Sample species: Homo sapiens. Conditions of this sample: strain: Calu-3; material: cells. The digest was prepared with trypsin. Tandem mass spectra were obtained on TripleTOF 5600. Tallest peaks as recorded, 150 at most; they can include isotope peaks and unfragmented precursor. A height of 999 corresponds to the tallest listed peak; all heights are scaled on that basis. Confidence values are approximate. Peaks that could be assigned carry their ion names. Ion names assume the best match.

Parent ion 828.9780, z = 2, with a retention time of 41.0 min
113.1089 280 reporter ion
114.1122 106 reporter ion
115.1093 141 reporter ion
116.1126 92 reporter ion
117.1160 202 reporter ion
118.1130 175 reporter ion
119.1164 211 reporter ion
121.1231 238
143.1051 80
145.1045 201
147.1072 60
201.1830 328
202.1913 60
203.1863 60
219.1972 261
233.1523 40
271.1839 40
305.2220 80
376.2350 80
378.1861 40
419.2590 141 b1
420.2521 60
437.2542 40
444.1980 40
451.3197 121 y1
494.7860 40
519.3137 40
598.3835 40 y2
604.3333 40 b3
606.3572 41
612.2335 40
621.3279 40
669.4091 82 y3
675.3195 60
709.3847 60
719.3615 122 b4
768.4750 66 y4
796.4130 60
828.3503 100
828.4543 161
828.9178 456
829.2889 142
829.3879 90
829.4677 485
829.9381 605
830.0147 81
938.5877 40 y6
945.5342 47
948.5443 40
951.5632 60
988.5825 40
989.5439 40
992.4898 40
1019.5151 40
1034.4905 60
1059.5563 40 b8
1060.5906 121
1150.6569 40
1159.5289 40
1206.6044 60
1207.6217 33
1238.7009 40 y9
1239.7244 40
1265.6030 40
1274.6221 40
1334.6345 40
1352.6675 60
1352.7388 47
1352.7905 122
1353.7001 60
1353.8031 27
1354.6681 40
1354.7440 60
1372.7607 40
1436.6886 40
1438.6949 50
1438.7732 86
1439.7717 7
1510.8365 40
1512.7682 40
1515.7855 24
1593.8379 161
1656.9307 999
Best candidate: (itraq8)-NGQDLGVAFK(itraq8)
Match confidence: 90%
PTMs: an iTRAQ 8-plex tag on the N-terminus and an iTRAQ 8-plex tag on K10 | Chemical formula: C60[13C]14H121N19[15N]2O21 | Theoretical neutral mass: 1655.9456 Da | Precursor mass error: -2.5 ppm | Intensity explained: 22% | Cleavages seen: 7 of 9 | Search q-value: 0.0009 | Source protein: Heterogeneous nuclear ribonucleoprotein U (HNRNPU, Q00839) | Location: 424-433 | Species: Homo sapiens | Order not shown by the fragments: G2-Q3, L5-G6